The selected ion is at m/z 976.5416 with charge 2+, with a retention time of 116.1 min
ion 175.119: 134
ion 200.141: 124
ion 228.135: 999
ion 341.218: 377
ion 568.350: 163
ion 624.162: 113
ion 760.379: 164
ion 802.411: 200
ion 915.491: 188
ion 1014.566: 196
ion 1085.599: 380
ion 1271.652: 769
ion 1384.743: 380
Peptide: LNLNLLGEAVLGEQEALR - very high
Chemical formula: C85H146N24O28
Theoretical neutral mass: 1951.0738 Da
Error: -2.7 ppm
Cleavages seen: 9 of 17
Peak annotations:
175.12,y1
802.41,y7
915.49,y8
1014.57,y9
1085.60,y10
1271.65,y12
1384.74,y13
228.14,b2
341.22,b3
568.35,b5
200.14,a2

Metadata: Species: Microbacterium sp. LEw-1055. Sample details: strain: Viu22. Enzyme: trypsin. Instrument | Q Exactive HF.